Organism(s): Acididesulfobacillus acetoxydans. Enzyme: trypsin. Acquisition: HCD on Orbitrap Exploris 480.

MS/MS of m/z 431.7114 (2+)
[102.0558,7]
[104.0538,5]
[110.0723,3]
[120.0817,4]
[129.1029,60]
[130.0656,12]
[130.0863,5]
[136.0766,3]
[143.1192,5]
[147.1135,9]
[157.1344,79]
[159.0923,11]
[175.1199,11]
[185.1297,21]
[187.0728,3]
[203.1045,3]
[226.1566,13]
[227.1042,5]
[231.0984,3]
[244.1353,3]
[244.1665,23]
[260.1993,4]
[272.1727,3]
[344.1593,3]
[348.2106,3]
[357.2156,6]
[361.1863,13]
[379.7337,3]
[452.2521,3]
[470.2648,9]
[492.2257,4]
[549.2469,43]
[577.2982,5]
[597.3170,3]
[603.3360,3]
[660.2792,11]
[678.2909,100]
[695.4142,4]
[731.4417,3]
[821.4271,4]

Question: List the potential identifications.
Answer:
1. AIEGMGER	high, 99%

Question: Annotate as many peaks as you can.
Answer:
| m/z | ion |
|---|---|
| 102.0558 | immonium E |
| 104.0538 | immonium M |
| 157.1344 | a2 |
| 175.1199 | y1 |
| 185.1297 | b2 |
| 187.0728 | internal EG |
| 344.1593 | y3-NH3 |
| 361.1863 | y3 |
| 492.2257 | y4 |
| 549.2469 | y5 |
| 660.2792 | y6-H2O |
| 678.2909 | y6 |

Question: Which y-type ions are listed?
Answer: y1, y3, y4, y5 and y6.

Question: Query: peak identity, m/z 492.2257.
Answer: The m/z 492.2257 peak is y4, meaning the last 4 residues (MGER), charge 1+.